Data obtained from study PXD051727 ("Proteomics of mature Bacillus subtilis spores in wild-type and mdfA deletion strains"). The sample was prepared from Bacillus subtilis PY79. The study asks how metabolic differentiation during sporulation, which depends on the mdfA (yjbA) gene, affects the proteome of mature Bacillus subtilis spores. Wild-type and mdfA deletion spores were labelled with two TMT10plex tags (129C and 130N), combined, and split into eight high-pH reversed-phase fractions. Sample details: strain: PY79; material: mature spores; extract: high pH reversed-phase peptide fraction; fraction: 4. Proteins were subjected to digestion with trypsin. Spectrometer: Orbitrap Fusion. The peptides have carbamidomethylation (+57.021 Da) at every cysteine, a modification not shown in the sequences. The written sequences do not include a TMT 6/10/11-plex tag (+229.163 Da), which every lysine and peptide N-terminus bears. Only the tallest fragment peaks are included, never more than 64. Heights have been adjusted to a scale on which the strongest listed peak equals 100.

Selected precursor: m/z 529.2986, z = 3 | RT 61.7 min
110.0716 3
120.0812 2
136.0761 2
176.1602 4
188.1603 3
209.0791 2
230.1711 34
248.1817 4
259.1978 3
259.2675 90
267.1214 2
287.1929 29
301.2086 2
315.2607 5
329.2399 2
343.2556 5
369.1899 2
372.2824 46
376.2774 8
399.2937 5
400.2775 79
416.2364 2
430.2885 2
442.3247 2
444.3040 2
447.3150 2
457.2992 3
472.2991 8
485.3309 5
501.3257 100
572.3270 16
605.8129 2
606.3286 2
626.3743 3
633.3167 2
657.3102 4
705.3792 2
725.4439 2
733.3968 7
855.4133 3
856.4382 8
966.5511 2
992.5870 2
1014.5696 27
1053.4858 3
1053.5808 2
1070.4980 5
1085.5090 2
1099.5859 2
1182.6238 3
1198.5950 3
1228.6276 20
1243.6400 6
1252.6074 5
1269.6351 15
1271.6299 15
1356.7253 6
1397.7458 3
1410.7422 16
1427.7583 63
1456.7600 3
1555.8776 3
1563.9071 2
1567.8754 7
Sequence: not identified
Precursor neutral mass: 1584.874 Da